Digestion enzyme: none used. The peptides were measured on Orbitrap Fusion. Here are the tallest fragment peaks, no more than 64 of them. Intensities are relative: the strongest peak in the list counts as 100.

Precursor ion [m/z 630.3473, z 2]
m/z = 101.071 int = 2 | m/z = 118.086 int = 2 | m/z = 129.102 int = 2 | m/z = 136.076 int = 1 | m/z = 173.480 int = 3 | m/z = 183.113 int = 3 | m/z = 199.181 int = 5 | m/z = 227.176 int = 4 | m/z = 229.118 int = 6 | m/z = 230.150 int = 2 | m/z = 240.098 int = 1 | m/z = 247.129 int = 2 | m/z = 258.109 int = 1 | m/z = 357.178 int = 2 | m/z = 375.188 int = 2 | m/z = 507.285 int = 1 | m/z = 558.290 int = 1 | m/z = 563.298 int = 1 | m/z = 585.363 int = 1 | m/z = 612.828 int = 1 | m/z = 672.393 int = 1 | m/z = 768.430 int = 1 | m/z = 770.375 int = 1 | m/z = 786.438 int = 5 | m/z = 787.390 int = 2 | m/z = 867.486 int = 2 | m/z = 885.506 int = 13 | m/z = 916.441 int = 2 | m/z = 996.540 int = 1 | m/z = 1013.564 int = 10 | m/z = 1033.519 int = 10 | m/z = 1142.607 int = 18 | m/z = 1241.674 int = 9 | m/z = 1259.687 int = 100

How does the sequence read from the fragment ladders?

Given a precursor m/z of 630.3473 and a charge of 2+, the neutral mass equals 1258.680 Da.

Reading the y ions from the C-terminus, with water plus a proton (19.018) as the start:
y1 118.086: +99.068 = V
y2 247.129: +129.043 = E
y3 375.188: +128.059 = Q
y 1033.519: +658.331 = a gap (residues unknown)
Last y ion to whole peptide (MH+): 226.17 = a gap consistent with L/I + L/I

Series: b; read from: N-terminus; start: a proton (1.007):
b2 227.176: +226.169 = a gap consistent with L/I + L/I
b 585.363: +358.187 = a gap (residues unknown)
b 672.393: +87.030 = S
b 786.438: +114.045 = N
b 885.506: +99.068 = V
b 1013.564: +128.058 = Q
b 1142.607: +129.043 = E
Beyond the last b ion, up to the whole peptide (MH+, less water): 99.07 = V

Sequence with mass gaps: [226.169][358.187]SNVQEV.

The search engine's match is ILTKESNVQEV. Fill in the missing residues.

The gap of 226.169 is IL, calculated 226.168.
The gap of 358.187 is TKE, calculated 358.185.
The whole peptide comes to 1258.677 Da, against 1258.680 measured.

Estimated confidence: confident
Peaks accounted for: 101.071 (imm(Q)), 118.086 (y1), 199.181 (a2), 227.176 (b2), 229.118 (y2-H2O), 230.150 (TK internal), 240.098 (QE-H2O internal), 247.129 (y2), 258.109 (QE internal), 357.178 (y3-H2O), 375.188 (y3), 507.285 (b9++), 563.298 (b10-NH3++), 585.363 (b5), 672.393 (b6), 768.430 (b7-H2O), 786.438 (b7), 885.506 (b8), 996.540 (b9-NH3), 1013.564 (b9), 1033.519 (y9), 1142.607 (b10), 1259.687 (precursor)